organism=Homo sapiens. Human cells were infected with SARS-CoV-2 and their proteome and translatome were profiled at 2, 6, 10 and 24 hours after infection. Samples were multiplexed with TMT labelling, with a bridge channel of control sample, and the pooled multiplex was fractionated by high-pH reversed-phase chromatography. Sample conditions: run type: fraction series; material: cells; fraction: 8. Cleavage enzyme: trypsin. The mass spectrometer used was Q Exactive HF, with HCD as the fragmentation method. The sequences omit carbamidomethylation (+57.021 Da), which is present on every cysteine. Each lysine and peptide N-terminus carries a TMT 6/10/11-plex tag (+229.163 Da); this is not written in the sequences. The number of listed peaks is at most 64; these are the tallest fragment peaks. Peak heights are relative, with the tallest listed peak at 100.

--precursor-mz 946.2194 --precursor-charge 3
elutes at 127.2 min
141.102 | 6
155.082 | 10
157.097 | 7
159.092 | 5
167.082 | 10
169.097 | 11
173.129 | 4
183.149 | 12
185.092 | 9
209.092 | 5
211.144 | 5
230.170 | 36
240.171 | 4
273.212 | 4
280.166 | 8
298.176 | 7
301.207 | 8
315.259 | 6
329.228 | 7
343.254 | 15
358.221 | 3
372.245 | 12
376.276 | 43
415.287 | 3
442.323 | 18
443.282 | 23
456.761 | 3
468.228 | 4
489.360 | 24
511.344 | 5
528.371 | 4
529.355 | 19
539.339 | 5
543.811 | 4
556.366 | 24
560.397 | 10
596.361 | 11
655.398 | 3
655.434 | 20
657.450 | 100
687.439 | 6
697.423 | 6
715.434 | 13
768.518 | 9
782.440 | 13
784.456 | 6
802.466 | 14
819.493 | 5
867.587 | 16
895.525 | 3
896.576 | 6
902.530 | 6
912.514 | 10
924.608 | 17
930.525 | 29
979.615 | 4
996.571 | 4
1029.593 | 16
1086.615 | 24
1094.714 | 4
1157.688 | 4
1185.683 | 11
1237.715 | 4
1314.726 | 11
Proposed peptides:
1. IVSWSQVGVEPSIMGIGPIPAIK (confident)
Mods: only the fixed ones
Molecular formula: C126[13C]8H220N28[15N]2O34S
Error: +0.9 ppm
Backbone bonds with an ion: 17 of 22
Precursor neutral mass: 2835.636 Da
Peak identities:
mz,ion
657.450,y4+
376.276,y1+
230.170,cleaved tag
930.525,b6+
489.360,y2+
1086.615,b8+
529.355,b3+
442.323,b2+
924.608,y7+
867.587,y6+
1029.593,b7+
343.254,b1+
802.466,b5+
715.434,b4+
183.149,int. PI-CO
1314.726,b10+
1185.683,b9+
169.097,int. PA
560.397,y3+
912.514,b6-H2O+
167.082,int. PS-H2O
155.082,int. GP
185.092,int. PS
280.166,int. PSI-H2O
329.228,y4++
157.097,int. VG
298.176,int. PSI
784.456,b5-H2O+
697.423,b4-H2O+
902.530,a6+
315.259,a1+
141.102,int. PA-CO
687.439,a4+
211.144,int. PI
159.092,imm(W)
511.344,b3-H2O+
1094.714,y9+
1157.688,a9+
895.525,y16-H2O++